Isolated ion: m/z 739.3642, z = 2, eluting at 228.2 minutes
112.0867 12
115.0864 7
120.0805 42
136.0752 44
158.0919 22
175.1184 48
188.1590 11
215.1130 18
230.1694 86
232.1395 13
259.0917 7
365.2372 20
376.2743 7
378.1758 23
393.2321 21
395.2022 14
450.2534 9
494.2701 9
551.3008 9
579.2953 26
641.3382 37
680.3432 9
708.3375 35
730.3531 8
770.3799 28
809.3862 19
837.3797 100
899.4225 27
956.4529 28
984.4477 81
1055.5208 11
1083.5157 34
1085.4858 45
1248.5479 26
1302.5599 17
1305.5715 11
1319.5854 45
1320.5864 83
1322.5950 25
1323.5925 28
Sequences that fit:
- (tmt)-YGEEEFVYGR (0.99)
Theoretical neutral mass: 1476.7088 Da; Precursor mass error: +3.4 ppm; Share of listed intensity explained: 77%; Bond coverage: 9 of 9; Source protein: Protein kinase domain-containing protein (CHLRE_09g387023v5, A0A2K3DDU7); Protein positions: 10-19; Neutral mass: 1476.714 Da; Order taken from the database: none
Annotation:
112.0867 12 immonium R-NH3
115.0864 7 none
120.0805 42 immonium F
136.0752 44 immonium Y
158.0919 22 y1-NH3
175.1184 48 y1
188.1590 11 none
215.1130 18 y2-NH3
230.1694 86 intact tag
232.1395 13 y2
259.0917 7 internal EE
365.2372 20 a1
376.2743 7 none
378.1758 23 y3-NH3
393.2321 21 b1
395.2022 14 y3
450.2534 9 b2
494.2701 9 y4
551.3008 9 a3
579.2953 26 b3
641.3382 37 y5
680.3432 9 a4
708.3375 35 b4
730.3531 8 precursor-H2O^2
770.3799 28 y6
809.3862 19 a5
837.3797 100 b5
899.4225 27 y7
956.4529 28 a6
984.4477 81 b6
1055.5208 11 a7
1083.5157 34 b7
1085.4858 45 y9
1248.5479 26 none
1302.5599 17 none
1305.5715 11 none
1319.5854 45 none
1320.5864 83 none
1322.5950 25 none
1323.5925 28 none

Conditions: The sample comes from Chlamydomonas reinhardtii. The sample: method: TMT 6-plex, Q Exactive Plus. The proteins underwent trypsin digestion. Which fragmentation method? HCD.